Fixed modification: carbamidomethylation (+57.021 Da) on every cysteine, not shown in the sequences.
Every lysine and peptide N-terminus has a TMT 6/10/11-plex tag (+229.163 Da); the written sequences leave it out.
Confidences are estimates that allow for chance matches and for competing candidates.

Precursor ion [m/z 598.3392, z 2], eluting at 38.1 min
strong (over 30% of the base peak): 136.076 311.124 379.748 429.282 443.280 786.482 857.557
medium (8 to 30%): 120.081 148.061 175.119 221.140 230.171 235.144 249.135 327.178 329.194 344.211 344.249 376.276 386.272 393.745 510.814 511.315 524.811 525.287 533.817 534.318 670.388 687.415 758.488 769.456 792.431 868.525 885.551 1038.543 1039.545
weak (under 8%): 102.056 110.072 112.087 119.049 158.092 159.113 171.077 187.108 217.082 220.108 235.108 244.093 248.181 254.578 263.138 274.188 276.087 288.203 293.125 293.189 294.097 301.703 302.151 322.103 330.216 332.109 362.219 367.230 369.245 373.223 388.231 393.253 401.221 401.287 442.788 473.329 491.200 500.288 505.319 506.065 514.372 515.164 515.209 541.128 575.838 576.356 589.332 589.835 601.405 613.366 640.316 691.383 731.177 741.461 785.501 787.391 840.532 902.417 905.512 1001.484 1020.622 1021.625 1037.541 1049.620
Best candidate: RPFGVVYE
Estimated probability: 0.95
Runners-up: none
Molecular formula: C54[13C]4H87N12[15N]O14; Intensity explained: 52%; Cleavages seen: 5 of 7; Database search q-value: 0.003; Source protein: Alpha-2-HS-glycoprotein (Ahsg, P29699); Neutral mass: 1194.664 Da; Order not shown by the fragments: P2-G4
Marked peaks:
102.056 → Imm-E
112.087 → Imm-R-NH3
120.081 → Imm-F
136.076 → Imm-Y
148.061 → y1
230.171 → intact tag
235.144 → VY-CO internal
263.138 → VY internal
302.151 → PFG internal
311.124 → y2
344.211 → b4(2+)
386.272 → b1
393.745 → b5(2+)
401.221 → PFGV internal
443.280 → b6(2+)
500.288 → PFGVV internal
524.811 → b7(2+)
589.332 → prec-H2O(2+)
589.835 → prec-H2O(2+)+i
613.366 → b3-NH3
670.388 → b4-NH3
687.415 → b4
758.488 → a5
769.456 → b5-NH3
786.482 → b5
857.557 → a6
868.525 → b6-NH3
885.551 → b6

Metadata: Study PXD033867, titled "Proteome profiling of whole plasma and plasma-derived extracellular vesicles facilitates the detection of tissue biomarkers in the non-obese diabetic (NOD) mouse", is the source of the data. The analysed material came from Mus musculus. Recorded for this sample: strain: NOD; fraction: HiRIEF fraction 02. Enzyme used for proteolysis: trypsin. Peptides were fragmented with HCD and the spectra were recorded on Q Exactive HF.